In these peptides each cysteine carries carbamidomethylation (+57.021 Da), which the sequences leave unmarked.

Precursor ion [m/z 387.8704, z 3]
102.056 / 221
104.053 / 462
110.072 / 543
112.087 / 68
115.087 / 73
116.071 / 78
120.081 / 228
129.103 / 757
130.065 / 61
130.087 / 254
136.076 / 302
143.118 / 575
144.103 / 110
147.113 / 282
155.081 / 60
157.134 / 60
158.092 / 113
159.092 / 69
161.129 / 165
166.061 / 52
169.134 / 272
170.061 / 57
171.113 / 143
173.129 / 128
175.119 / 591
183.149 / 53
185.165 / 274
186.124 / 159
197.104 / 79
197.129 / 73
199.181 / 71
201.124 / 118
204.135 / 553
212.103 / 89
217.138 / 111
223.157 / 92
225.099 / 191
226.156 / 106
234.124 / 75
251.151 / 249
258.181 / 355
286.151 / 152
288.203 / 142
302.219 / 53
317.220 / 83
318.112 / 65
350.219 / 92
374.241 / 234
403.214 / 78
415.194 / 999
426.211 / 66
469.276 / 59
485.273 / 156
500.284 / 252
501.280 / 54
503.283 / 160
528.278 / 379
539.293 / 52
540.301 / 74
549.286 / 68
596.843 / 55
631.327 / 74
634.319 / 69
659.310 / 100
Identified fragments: 147.113 = y1 +K, 204.135 = y2 +G, 317.220 = y3 +L, 374.241 = y4 +G, 503.283 = y5 +E, 634.319 = y6 +M, 286.151 = b2 +RE, 415.194 = b3 +E, 528.278 = b4 +I, 129.103 = y1-H2O, 130.087 = y1-NH3, 186.124 = y2-H2O, 485.273 = y5-H2O, 500.284 = a4, 318.112 = int. MEG, 102.056 = E immonium, 104.053 = M immonium, 112.087 = R-NH3 immonium
Peptide matches:
1) REEIMEGLGK - 99%
PTMs: none | Formula: C48H84N14O17S | Bond coverage: 8 of 9 | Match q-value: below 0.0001 | Source protein: glutamine--fructose-6-phosphate transaminase (isomerizing) (gfa1, Q7S0B7) | Species: Neurospora crassa | Order taken from the database: R1-E2

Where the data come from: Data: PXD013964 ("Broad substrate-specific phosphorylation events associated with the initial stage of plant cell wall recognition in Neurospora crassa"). Organism of origin: Neurospora crassa. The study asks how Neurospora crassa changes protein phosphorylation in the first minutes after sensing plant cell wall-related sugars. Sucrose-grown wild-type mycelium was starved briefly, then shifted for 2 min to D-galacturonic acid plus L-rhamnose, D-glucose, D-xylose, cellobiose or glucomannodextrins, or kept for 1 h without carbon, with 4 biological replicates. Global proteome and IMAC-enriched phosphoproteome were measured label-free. Conditions of this sample: strain: FGSC 2489; genotype: wild type; medium: Vogel's salts, pre-grown on 2% sucrose; treatment: D-galacturonic acid + L-rhamnose; dose: 1 mM each; time: 2 minute. Proteins were digested with trypsin. Data acquired on Q Exactive.